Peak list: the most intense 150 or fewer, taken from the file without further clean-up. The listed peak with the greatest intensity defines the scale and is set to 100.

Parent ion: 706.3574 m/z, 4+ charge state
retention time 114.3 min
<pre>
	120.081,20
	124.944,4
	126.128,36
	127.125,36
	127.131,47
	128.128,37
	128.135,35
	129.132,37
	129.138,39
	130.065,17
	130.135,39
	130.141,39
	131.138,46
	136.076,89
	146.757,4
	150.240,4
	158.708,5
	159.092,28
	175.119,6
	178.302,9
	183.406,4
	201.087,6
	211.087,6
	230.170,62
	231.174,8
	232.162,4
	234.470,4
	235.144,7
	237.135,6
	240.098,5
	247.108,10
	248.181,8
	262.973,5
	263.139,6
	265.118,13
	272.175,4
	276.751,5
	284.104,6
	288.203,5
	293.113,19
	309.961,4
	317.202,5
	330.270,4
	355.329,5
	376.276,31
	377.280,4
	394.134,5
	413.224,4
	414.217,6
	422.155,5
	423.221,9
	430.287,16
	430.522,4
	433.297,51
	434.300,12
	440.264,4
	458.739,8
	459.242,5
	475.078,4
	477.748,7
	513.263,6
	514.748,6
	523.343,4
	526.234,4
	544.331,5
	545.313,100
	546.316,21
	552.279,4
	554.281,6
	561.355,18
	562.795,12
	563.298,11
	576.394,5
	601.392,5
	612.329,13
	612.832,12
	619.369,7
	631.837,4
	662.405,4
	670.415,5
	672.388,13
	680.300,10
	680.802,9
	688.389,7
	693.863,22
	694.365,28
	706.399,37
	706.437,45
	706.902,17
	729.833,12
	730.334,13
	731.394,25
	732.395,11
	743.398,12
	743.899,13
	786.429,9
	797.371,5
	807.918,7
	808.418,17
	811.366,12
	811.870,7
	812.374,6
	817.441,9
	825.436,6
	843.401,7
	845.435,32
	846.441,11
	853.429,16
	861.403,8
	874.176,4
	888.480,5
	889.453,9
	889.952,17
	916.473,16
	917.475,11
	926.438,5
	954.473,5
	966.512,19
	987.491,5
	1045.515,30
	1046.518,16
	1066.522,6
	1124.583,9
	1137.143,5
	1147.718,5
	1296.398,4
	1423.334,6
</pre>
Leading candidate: no confident match
Neutral mass: 2821.400 Da

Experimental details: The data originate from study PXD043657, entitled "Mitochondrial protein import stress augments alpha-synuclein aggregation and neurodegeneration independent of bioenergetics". The sample derives from Mus musculus. Sample conditions: material: spinal cord, Triton X-100 insoluble fraction; extract: 0.5% Triton X-100 insoluble fraction. Digestion of the proteins employed trypsin. Instrument | Orbitrap Fusion Lumos.